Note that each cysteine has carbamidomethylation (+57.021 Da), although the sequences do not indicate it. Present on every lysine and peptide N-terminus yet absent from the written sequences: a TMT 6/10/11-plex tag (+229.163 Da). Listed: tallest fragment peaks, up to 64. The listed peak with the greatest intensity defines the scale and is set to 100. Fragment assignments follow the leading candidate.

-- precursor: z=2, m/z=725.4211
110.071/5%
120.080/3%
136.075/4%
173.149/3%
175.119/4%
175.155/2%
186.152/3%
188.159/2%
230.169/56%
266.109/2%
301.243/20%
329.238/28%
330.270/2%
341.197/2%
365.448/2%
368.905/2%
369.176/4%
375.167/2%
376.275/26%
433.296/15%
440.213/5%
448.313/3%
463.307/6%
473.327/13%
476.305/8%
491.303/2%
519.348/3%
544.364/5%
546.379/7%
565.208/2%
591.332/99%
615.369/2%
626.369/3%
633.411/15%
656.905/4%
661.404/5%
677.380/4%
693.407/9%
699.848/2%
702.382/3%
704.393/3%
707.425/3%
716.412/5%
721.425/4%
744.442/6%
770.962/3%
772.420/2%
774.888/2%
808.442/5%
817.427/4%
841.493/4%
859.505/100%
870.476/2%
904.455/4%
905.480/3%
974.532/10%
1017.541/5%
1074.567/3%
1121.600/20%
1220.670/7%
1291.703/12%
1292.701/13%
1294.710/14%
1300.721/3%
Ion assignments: {"376.275": "y_1 +K", "433.296": "y_2 +G", "546.379": "y_3 +L", "633.411": "y_4 +S", "859.505": "y_6 +PE", "974.532": "y_7 +D", "1121.600": "y_8 +F", "329.238": "b_1 +V", "476.305": "b_2 +F", "591.332": "b_3 +D", "817.427": "b_5 +PE", "904.455": "b_6 +S", "1017.541": "b_7 +L", "1074.567": "b_8 +G", "744.442": "y_5-H2O", "841.493": "y_6-H2O", "301.243": "a_1", "448.313": "a_2", "716.412": "parent-H2O(2+)", "120.080": "imm F", "230.169": "intact tag"}
Assignment: VFDPESLGK [99%]
Elemental formula: C61[13C]8H110N12[15N]2O19
Mass error: -0.3 ppm
Share of listed intensity explained: 71%
From protein: Aspartoacylase (ASPA, A0ABI7ZW34)
Residues: 72-80
Species: Felis catus

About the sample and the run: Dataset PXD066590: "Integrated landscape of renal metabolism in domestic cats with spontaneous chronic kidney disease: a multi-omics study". The sample was taken from Felis catus. Sample conditions: material: kidney cortex. Proteins were cut into peptides with trypsin. Instrument | Orbitrap Fusion Lumos.